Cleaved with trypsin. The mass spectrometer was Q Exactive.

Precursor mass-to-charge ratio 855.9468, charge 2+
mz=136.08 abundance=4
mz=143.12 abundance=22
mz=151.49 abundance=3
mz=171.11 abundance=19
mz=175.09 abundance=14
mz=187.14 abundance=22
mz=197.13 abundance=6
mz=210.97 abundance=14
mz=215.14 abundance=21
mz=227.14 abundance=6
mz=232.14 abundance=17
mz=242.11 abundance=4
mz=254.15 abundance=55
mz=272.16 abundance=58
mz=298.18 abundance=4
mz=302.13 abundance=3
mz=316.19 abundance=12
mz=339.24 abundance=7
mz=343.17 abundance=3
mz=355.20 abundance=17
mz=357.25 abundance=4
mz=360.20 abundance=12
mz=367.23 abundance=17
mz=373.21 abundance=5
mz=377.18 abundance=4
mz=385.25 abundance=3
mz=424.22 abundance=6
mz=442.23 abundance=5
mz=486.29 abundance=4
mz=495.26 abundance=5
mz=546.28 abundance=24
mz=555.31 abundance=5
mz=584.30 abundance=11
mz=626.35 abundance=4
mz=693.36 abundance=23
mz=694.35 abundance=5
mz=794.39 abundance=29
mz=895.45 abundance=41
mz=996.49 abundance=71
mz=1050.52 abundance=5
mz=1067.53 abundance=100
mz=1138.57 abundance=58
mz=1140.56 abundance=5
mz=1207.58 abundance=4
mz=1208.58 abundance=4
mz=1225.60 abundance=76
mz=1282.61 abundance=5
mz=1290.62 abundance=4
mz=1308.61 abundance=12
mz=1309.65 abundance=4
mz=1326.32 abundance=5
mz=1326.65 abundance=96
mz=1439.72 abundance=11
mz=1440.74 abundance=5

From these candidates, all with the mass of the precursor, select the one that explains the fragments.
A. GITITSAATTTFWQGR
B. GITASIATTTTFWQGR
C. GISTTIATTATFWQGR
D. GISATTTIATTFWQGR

A - GITITSAATTTFWQGR.

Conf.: confident, 99%
Assignments: a2 (143.12); b2 (171.11); int. IT-CO (187.14); int. IT-H2O (197.13); int. IT (215.14); y2 (232.14); b3-H2O (254.15); b3 (272.16); int. TIT-H2O (298.18); int. TIT (316.19); y3-NH3 (343.17); a4 (357.25); y3 (360.20); b4-H2O (367.23); int. ITSA (373.21); b4 (385.25); b5 (486.29); y4 (546.28); b6-H2O (555.31); b7-H2O (626.35); y5 (693.36); y6 (794.39); y7 (895.45); y8 (996.49); y9-NH3 (1050.52); y9 (1067.53); y10 (1138.57); y11-H2O (1207.58); y11-NH3 (1208.58); y11 (1225.60); y12 (1326.65); y13 (1439.72)